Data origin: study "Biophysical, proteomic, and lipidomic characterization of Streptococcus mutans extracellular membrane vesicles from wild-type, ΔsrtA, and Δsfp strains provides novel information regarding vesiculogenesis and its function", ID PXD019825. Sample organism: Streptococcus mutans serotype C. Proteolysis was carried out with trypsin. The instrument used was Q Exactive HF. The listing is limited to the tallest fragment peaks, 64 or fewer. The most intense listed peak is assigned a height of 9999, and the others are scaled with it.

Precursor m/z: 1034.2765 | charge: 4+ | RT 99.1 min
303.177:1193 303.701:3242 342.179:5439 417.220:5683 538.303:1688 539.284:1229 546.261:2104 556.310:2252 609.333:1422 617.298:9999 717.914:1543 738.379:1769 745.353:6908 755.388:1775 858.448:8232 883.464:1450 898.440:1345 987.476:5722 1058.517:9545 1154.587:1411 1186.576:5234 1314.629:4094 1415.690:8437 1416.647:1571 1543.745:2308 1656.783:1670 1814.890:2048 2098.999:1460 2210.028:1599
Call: INNLTAQQQAAQAQVNTIQGQVSALQTQQAELQAENQR
How sure: 90%
Mods: none; Mass error: -2.0 ppm; Cleavages seen: 16 of 37
Annotation: y(2)+ at 303.177 | b(3)+ at 342.179 | y(3)+ at 417.220 | b(5)-H2O+ at 538.303 | b(5)-NH3+ at 539.284 | y(4)+ at 546.261 | b(5)+ at 556.310 | b(6)-H2O+ at 609.333 | y(5)+ at 617.298 | b(7)-NH3+ at 738.379 | y(6)+ at 745.353 | y(7)+ at 858.448 | b(8)+ at 883.464 | y(8)+ at 987.476 | y(9)+ at 1058.517 | y(10)+ at 1186.576 | y(11)+ at 1314.629 | y(12)+ at 1415.690 | y(13)+ at 1543.745 | y(16)+ at 1814.890